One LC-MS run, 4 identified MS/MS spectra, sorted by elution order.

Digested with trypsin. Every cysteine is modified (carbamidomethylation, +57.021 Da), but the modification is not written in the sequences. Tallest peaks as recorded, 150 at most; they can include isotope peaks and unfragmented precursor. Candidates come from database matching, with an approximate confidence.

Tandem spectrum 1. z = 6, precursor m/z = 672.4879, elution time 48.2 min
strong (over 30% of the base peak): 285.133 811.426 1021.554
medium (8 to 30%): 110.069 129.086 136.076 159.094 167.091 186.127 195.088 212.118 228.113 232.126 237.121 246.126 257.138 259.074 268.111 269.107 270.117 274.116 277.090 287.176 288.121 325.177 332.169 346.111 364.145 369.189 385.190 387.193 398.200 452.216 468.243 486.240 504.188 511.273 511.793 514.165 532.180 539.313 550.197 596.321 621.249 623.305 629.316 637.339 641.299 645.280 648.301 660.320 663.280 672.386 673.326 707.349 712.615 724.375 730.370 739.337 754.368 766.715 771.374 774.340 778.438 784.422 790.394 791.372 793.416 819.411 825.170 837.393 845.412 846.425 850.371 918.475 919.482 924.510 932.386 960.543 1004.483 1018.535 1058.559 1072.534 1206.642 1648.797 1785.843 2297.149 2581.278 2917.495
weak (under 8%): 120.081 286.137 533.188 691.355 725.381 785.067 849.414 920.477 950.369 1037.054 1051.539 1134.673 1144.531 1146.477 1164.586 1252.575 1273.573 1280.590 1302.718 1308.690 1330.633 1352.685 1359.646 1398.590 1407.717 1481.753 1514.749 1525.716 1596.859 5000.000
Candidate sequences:
1) EM[+15.9949]SWIADTYASTIGHYDINAHACVTGKPISQGGIHGR | 90%
Precursor error: -1.5 ppm
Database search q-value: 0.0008
Observed mass: 4028.884 Da
Stretches of unproven order: E1-M2, S3-W4, D7-T8, A10-H15, Y16-D17, I18-H21, A22-T25, G26-K27, G33-I34, H35-R37
What each peak is:
ion	m/z
y10	1021.554
y8	811.426
b4-H2O	532.180
y9	924.510
y7	724.375
b8-H2O	932.386
b4	550.197
y16++	819.411
immonium H	110.069
immonium Y	136.076
y3	369.189
y28	2917.495
b2-H2O	259.074
y10++	511.273
SW internal	274.116
b5	663.280
y22+++	784.422
y6	596.321
immonium W	159.094
b5-H2O	645.280
GH internal	195.088
y31++	1648.797
y5	539.313
y12	1206.642
y8-H2O	793.416
SW-CO internal	246.126
TGK internal	287.176
b3-H2O	346.111
b2	277.090
WIAD internal	486.240
y7-NH3	707.349
GH-CO internal	167.091
GK internal	186.127
ADT internal	288.121
y7 iso1	725.381
b8	950.369
b4-H2O iso1	533.188
y20++	1037.054

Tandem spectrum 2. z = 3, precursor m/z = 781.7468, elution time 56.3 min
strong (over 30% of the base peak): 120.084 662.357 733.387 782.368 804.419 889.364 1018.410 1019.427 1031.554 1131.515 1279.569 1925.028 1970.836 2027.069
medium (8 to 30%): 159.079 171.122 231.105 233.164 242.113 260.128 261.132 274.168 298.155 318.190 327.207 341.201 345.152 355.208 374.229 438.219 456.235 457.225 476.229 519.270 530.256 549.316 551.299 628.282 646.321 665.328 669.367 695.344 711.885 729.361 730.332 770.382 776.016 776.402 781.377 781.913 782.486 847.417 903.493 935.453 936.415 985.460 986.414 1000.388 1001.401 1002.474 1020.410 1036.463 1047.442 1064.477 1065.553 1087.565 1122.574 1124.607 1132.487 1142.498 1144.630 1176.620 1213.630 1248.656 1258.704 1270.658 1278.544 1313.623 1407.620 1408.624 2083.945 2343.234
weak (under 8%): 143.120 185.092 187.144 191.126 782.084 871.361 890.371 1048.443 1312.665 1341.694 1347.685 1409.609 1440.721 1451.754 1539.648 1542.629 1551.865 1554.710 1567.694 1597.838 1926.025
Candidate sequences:
1) VAFTGSTEVGHLIQKAAGDSNLK | 90%
Precursor error: -1.9 ppm
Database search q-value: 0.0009
Observed mass: 2342.219 Da
Stretches of unproven order: A2-F3, S6-V9, G10-L12, K15-S20, N21-K23
What each peak is:
ion	m/z
y10	1031.554
y19	1925.028
y9	903.493
b3	318.190
b15-NH3++	776.402
y11	1144.630
precursor	2343.234
b20++	985.460
b14-H2O++	711.885
b17-NH3++	847.417
b7-H2O	646.321
y3	374.229
b5	476.229
y22++	1122.574
b14	1440.721
b13	1312.665
a2	143.120
y19 iso1	1926.025
b15-NH3	1551.865
y14	1451.754

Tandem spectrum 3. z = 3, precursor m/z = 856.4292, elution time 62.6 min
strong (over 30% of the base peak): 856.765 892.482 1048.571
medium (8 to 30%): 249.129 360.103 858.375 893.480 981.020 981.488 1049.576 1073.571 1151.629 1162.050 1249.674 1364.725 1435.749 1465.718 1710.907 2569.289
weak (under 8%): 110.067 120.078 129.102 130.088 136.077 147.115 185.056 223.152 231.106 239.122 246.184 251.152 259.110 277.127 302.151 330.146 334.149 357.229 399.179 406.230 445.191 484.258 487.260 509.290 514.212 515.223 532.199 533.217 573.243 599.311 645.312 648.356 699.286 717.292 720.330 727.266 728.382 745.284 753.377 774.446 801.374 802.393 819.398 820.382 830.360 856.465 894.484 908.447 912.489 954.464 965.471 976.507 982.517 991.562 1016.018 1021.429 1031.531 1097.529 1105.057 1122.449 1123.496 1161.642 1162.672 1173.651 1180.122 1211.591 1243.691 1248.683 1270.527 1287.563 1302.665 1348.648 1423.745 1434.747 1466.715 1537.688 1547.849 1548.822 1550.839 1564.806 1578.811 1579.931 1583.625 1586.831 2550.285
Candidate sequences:
1) DDEFTHLYTLIVRPNNTYEVK | 90%
Precursor error: -1.8 ppm
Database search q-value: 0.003
Observed mass: 2566.266 Da
Stretches of unproven order: D1-E3, F4-H6, V12-R13, P14-N15, N16-E19
What each peak is:
ion	m/z
b3	360.103
b7	858.375
immonium Y	136.077
b6	745.284
y6	753.377
y2	246.184
y1	147.115
b13++	802.393
b8	1021.429
b9	1122.449
immonium F	120.078
b13-NH3	1586.831
b6-H2O	727.266
y1-H2O	129.102
y3-H2O	357.229
a6	717.292
a7	830.360
y1-NH3	130.088
b11	1348.648

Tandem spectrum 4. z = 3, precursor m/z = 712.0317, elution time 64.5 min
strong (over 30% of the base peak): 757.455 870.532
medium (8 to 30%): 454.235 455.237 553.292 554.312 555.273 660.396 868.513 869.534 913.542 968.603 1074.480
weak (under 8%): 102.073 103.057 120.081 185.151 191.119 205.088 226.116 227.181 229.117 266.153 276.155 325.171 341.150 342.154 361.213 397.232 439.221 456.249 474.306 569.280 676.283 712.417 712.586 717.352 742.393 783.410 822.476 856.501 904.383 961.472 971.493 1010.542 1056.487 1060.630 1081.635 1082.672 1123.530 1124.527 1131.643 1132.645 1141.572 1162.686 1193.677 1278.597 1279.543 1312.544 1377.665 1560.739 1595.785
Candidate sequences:
1) EGVLDAM[+15.9949]GDVAFGVPSVIVSR | 90%
Precursor error: -2.0 ppm
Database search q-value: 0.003
Observed mass: 2133.073 Da
Stretches of unproven order: E1-D9, S16-V17, V19-R21
What each peak is:
ion	m/z
y7	757.455
b11	1074.480
y6	660.396
y9	913.542
b13	1278.597
y11	1131.643
y8	856.501
b11-H2O	1056.487
y4	474.306
y10	1060.630
y3	361.213
b14	1377.665
b9	904.383
immonium F	120.081
LD internal	229.117
y11 iso1	1132.645